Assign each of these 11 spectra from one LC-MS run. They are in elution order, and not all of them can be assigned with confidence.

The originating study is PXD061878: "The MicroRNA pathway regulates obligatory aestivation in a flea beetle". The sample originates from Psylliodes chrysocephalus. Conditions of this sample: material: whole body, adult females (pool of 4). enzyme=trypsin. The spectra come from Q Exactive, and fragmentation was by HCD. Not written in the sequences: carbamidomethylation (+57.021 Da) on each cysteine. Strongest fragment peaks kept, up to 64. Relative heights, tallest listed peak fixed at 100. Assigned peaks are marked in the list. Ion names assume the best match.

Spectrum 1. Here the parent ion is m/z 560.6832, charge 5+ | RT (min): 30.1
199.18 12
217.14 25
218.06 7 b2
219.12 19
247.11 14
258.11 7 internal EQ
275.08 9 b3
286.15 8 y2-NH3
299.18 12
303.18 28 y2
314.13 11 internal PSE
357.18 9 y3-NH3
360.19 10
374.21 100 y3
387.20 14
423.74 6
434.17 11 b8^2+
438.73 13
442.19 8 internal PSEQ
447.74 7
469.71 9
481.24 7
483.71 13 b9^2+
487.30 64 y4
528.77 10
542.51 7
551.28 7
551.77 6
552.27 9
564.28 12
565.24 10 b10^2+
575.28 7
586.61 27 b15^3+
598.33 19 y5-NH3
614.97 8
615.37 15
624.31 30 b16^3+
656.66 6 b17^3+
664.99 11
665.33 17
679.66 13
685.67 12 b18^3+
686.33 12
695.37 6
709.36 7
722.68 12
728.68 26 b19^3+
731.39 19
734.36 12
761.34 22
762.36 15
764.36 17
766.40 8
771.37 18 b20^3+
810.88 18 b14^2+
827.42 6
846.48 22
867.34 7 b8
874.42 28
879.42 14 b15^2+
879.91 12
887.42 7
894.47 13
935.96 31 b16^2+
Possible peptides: {"GCGPDKDHVYLQLHHLPSEQLAQR selected as M+1": "high, 99%"}
Measured neutral mass: 2798.380 Da (M+1 peak)

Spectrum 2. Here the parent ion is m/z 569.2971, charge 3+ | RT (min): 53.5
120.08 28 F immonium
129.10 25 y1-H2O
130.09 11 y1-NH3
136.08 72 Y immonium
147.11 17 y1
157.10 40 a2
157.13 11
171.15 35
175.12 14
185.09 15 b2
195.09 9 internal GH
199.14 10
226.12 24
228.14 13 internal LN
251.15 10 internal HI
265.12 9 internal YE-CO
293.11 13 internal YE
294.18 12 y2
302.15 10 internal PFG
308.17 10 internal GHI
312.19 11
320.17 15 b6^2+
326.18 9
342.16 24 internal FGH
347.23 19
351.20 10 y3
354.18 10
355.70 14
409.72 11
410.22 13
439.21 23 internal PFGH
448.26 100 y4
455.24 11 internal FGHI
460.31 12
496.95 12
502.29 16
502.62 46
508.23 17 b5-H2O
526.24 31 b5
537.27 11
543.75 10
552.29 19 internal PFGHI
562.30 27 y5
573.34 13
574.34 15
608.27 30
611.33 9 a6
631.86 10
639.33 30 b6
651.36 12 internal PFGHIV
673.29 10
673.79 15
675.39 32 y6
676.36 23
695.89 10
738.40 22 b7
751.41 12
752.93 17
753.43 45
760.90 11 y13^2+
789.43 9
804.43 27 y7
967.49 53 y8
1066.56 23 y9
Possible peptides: {"SPFGHIVYELNPGFK selected as M+1": "high, 99%"}
Measured neutral mass: 1704.869 Da (M+1 peak)

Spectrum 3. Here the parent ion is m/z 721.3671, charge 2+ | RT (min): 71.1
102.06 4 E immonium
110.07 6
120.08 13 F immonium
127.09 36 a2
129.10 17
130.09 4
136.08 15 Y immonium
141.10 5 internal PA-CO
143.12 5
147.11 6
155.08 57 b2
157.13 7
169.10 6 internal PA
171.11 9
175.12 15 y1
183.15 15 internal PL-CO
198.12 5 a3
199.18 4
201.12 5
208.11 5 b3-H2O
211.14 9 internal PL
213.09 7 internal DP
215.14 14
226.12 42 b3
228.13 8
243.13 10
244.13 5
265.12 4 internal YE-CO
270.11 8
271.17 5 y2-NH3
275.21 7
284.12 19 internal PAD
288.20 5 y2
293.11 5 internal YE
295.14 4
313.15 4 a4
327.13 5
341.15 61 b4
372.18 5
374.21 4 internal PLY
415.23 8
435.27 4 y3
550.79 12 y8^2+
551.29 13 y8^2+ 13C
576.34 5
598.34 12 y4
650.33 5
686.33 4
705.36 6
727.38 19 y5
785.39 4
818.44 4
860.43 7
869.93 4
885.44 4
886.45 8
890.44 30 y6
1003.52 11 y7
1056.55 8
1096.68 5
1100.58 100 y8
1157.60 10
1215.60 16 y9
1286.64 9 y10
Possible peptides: {"GPADPLYEYFIR selected as M+1": "high, 99%"}
Measured neutral mass: 1440.720 Da (M+1 peak)

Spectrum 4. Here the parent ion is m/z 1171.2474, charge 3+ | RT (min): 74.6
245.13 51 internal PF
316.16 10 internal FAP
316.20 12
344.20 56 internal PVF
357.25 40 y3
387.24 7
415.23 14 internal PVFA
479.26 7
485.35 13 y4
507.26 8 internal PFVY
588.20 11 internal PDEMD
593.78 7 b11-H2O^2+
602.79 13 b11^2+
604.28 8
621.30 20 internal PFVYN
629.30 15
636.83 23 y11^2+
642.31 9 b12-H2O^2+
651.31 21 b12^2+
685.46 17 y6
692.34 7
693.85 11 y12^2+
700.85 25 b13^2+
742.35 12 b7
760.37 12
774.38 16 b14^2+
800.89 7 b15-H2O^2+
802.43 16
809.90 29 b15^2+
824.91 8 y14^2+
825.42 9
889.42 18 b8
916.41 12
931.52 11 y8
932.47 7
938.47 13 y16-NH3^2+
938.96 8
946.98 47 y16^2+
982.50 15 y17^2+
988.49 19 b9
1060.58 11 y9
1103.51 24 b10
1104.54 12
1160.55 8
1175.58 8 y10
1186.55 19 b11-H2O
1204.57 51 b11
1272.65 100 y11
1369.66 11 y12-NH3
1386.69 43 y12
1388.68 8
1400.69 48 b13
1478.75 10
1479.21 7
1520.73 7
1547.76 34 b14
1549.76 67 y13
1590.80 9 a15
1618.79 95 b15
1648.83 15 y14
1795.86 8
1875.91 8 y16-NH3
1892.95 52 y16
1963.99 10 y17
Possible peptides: {"VVEGYGHFVDTPVFAPFVYNPDEMDSLKPIK selected as M+1": "high, 99%"}
Measured neutral mass: 3510.720 Da (M+1 peak)

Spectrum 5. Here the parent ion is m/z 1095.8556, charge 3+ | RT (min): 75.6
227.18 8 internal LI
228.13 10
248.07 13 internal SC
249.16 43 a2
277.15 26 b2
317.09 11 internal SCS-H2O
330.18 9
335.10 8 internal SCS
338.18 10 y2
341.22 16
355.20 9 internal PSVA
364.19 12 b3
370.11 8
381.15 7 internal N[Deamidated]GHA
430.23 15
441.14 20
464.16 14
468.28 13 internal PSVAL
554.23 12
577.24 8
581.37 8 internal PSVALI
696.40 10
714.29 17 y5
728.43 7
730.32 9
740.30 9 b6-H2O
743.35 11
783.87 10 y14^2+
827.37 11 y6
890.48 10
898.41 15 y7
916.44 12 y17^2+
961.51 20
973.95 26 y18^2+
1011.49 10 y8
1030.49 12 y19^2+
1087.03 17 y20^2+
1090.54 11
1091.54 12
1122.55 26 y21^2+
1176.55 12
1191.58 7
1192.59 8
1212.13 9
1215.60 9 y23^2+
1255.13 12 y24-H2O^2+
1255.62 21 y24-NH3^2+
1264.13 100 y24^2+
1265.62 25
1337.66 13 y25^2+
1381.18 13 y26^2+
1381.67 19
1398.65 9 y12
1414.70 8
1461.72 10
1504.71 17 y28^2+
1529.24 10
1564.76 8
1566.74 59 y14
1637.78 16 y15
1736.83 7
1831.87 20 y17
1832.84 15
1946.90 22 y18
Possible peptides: {"LYSCSFPSVALIN[Deamidated]GHAPAGGCLLALSCEYR selected as M+1": "fairly high, 90%"}
Measured neutral mass: 3284.545 Da (M+1 peak)

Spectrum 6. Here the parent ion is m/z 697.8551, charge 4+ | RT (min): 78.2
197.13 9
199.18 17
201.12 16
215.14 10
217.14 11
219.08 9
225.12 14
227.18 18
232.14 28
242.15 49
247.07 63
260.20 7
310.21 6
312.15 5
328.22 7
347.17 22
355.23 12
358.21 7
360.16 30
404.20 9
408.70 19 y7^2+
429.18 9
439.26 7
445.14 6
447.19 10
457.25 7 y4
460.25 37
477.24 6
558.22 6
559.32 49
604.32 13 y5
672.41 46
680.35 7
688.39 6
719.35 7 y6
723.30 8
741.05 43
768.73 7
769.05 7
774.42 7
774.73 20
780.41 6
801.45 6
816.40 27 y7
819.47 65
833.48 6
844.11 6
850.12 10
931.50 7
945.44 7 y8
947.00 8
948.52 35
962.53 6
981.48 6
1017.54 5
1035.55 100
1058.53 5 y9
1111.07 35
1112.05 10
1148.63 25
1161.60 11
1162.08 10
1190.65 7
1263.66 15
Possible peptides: {"FKEFGN[Deamidated]DPVLIWSPVIEPDFGQPR": "medium, 80%", "FKEFGNDPVLIWSPVIEPDFGQPR selected as M+1": "very low, 10%"}
Measured neutral mass: 2787.391 Da

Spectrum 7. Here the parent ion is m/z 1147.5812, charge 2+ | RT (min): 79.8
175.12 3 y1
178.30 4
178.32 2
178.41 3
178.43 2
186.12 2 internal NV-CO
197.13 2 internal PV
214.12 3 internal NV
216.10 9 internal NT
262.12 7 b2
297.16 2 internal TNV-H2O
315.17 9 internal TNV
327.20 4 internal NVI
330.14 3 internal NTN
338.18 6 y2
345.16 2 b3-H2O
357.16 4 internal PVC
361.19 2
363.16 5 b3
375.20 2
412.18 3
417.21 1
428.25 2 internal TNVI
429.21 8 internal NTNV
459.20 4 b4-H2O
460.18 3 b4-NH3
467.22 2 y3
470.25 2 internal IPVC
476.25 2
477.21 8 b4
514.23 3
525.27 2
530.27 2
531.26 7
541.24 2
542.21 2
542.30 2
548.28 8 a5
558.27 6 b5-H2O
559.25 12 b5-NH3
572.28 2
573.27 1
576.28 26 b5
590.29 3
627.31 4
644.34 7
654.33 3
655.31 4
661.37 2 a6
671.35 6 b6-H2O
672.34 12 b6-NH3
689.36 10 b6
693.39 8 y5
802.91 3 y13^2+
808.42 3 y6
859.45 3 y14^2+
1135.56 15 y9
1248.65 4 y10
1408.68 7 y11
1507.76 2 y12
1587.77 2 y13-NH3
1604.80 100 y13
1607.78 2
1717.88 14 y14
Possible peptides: {"FNTNVIPVCLPTEDLLEYR selected as M+1": "high, 99%"}
Measured neutral mass: 2293.148 Da (M+1 peak)

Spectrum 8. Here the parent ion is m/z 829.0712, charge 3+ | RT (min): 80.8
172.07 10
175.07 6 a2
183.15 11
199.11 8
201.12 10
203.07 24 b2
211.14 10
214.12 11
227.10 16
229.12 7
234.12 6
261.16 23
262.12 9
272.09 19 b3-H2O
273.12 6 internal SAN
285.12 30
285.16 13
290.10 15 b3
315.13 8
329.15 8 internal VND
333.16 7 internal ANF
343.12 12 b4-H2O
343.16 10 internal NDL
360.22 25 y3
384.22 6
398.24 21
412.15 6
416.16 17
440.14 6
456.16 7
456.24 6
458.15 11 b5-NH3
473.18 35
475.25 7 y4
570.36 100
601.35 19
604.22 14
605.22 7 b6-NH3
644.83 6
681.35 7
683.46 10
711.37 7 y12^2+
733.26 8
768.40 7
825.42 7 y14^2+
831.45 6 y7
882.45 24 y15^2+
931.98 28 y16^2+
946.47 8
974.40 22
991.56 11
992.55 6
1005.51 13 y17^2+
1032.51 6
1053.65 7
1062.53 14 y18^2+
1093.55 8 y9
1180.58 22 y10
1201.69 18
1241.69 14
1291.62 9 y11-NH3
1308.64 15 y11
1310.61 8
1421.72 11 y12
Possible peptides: {"SDSANFVNDLLQSFDDKLDNVK selected as M+1": "high, 99%"}
Measured neutral mass: 2484.192 Da (M+1 peak)

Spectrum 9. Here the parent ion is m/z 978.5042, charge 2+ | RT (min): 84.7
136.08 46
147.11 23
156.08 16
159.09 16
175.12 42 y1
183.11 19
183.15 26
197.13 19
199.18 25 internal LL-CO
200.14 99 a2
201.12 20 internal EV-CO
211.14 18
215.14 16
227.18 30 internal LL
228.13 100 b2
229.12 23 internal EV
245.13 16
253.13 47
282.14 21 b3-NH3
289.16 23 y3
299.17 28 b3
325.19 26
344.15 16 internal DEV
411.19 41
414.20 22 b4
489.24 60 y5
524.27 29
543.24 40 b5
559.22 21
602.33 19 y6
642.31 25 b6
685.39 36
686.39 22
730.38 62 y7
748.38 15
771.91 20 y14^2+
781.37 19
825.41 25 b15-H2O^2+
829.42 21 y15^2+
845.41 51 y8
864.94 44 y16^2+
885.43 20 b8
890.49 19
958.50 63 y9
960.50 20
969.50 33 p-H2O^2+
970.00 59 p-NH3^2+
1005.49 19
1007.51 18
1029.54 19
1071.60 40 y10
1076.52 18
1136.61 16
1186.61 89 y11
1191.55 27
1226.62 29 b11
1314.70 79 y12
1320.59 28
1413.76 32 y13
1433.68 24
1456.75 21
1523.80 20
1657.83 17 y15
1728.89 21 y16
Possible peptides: {"NLADEVKDLLDQIGE[Methyl]GGR": "fairly high, 85%"}
Measured neutral mass: 1954.994 Da

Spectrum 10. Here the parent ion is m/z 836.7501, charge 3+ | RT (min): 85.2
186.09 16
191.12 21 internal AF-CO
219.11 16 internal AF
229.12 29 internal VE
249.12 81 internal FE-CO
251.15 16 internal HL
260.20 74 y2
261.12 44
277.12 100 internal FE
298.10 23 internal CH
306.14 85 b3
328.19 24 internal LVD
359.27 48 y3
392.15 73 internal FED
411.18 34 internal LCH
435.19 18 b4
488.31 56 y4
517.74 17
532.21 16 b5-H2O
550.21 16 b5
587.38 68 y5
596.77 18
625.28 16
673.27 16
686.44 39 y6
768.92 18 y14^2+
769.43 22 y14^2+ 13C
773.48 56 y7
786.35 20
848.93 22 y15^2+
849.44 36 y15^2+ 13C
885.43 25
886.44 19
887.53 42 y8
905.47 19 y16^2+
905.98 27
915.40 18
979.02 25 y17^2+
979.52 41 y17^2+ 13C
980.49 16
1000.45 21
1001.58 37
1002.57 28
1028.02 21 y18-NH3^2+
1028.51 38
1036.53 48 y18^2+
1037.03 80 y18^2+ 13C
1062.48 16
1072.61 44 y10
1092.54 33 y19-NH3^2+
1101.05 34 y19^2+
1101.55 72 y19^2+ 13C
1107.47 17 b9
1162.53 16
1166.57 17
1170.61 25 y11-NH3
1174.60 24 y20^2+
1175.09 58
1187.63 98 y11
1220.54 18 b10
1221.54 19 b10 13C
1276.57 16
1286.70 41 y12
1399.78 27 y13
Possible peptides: {"SAFEDFLCHLVDANNSVVEVLK selected as M+2": "high, 99%"}
Measured neutral mass: 2507.228 Da (M+2 peak)

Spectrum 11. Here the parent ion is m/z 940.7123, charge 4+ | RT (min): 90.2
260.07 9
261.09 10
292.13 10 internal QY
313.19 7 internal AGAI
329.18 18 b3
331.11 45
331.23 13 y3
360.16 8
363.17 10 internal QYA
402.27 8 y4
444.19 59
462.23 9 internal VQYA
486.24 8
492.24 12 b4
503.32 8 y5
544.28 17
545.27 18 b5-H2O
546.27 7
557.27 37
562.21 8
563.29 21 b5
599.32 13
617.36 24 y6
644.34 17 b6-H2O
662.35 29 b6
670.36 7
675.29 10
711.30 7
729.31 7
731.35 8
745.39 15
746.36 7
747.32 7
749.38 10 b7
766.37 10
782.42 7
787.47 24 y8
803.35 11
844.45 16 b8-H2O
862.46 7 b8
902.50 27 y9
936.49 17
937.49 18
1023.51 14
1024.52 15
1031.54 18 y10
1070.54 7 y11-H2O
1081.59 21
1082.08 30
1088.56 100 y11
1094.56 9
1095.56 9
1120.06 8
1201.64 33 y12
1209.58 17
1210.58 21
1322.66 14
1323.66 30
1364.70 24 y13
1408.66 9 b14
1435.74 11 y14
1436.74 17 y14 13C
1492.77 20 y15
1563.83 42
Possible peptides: {"TVQYAVSLGGDTDTIACMAGAIAGAYLGEDGINTALAK selected as M+1": "high, 99%"}
Measured neutral mass: 3758.820 Da (M+1 peak)